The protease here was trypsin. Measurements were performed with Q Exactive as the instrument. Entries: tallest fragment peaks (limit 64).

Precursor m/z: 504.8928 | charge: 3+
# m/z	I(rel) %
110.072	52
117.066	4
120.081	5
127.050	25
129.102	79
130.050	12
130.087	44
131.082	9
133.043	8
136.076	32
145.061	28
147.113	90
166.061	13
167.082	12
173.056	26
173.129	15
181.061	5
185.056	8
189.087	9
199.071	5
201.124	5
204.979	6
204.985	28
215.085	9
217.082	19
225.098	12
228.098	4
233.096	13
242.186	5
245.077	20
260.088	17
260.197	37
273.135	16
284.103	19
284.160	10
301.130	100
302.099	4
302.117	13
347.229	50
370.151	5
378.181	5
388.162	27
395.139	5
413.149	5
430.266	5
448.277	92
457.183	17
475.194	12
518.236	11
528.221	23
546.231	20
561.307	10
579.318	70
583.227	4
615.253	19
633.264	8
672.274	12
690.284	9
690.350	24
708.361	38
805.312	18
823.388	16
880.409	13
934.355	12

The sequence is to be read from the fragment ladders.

The 3+ precursor ion, m/z 504.8928, has neutral mass 1511.657 Da.

Beginning at water plus a proton (19.018), read the y ions from the C-terminus:
y1 147.113: +128.095 = K
y2 260.197: +113.084 = L/I
y3 347.229: +87.032 = S
y4 448.277: +101.048 = T
y5 579.318: +131.041 = M
y6 708.361: +129.043 = E
y7 823.388: +115.027 = D
y8 880.409: +57.021 = G
What remains between the final y ion and the whole peptide (MH+)? 632.25 = an unresolved gap

b series read N-terminus first; origin at a proton (1.007):
b2 301.130: +300.123 = a gap (could be H + Y, or N + W, in either order)
b3 388.162: +87.032 = S
b4 475.194: +87.032 = S
b5 546.231: +71.037 = A
b6 633.264: +87.033 = S
b7 690.284: +57.020 = G
b8 805.312: +115.028 = D
b9 934.355: +129.043 = E

What the steps support is [300.123]SSASGDEMTSLK; they leave the rest open. L stands for leucine or isoleucine, which have the same mass.

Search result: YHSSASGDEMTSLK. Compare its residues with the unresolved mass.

The gap of 300.123 is YH, calculated 300.122.
Whole peptide: calculated 1511.656 Da, measured 1511.657.

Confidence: very high
Annotation: 301.130 [b2]; 448.277 [y4]; 147.113 [y1]; 129.102 [y1-H2O]; 579.318 [y5]; 110.072 [immonium H]; 347.229 [y3]; 130.087 [y1-NH3]; 708.361 [y6]; 260.197 [y2]; 136.076 [immonium Y]; 145.061 [internal SG]; 388.162 [b3]; 173.056 [internal GD]; 127.050 [internal SG-H2O]; 690.350 [y6-H2O]; 528.221 [b5-H2O]; 546.231 [b5]; 245.077 [internal DE]; 217.082 [internal DE-CO]; 615.253 [b6-H2O]; 805.312 [b8]; 457.183 [b4-H2O]; 260.088 [internal SGD]; 273.135 [a2]; 823.388 [y7]; 173.129 [internal SL-CO]; 880.409 [y8]; 233.096 [internal MT]; 475.194 [b4]; 225.098 [internal HS]; 672.274 [b7-H2O]; 934.355 [b9]; 518.236 [a5]; 561.307 [y5-H2O]; 690.284 [b7]; 189.087 [internal TS]; 215.085 [internal MT-H2O]; 633.264 [b6]; 201.124 [internal SL]; 370.151 [b3-H2O]; 242.186 [y2-H2O]; 430.266 [y4-H2O]; 117.066 [internal SG-CO]; 302.099 [internal GDE]